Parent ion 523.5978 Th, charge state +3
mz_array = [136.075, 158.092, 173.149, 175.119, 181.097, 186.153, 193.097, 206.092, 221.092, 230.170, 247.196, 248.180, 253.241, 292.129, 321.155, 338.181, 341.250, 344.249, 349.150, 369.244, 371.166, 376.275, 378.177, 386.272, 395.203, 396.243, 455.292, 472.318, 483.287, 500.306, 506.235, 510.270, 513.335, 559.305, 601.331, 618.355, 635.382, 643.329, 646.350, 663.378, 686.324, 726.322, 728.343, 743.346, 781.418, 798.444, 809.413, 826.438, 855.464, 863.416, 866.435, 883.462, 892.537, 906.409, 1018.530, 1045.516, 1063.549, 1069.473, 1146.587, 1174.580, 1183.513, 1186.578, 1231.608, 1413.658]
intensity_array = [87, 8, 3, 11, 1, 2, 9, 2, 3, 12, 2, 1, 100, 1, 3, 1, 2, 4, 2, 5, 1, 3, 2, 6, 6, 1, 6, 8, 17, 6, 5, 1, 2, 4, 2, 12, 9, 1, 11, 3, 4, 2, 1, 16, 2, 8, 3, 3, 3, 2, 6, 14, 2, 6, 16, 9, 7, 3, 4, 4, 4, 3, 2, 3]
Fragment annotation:
y1	175.119
y2	338.181
y3	395.203
y5	686.324
y6	743.346
y7	906.409
y8	1069.473
y9	1183.513
b1	386.272
b3	663.378
b4	826.438
b5	883.462
b7	1174.580
b8	1231.608
y1-NH3	158.092
y2-NH3	321.155
y3-NH3	378.177
y4-NH3	506.235
y6-NH3	726.322
b2-NH3	483.287
b3-NH3	646.350
b4-NH3	809.413
b5-NH3	866.435
a2	472.318
a3	635.382
a4	798.444
a5	855.464
a7	1146.587
internal YG-CO	193.097
internal YG	221.092
internal YQ	292.129
internal GYQ	349.150
Y immonium	136.075
intact tag	230.170
Best candidate: (+229.16)-RNYYGYQGYR
Assignment confidence: confident
Modified residues: a TMT 6/10/11-plex tag on the N-terminus | Molecular formula: C69[13C]4H102N19[15N]O19 | Calculated monoisotopic mass: 1567.7735 Da | Precursor error: -1.2 ppm | Intensity explained: 58% | Bonds covered: 8 of 9 | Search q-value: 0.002 | From protein: Heterogeneous nuclear ribonucleoprotein U-like protein 2 (HNRNPUL2, Q1KMD3) | Protein positions: 738-747 | Measured neutral mass: 1567.772 Da | Order not shown by the fragments: Y6-Q7

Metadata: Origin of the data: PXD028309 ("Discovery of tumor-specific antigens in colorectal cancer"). Sampled organism(s): Homo sapiens. Conditions of this sample: material: colon tissue (tumor and matched normal adjacent tissue); clinical group: colorectal cancer patient; extract: MHC class I immunoprecipitation (W6/32); tmt channels: normal adjacent tissue (126) and tumor (127N). Peptides were produced with trypsin as the protease. The data come from Orbitrap Exploris 480.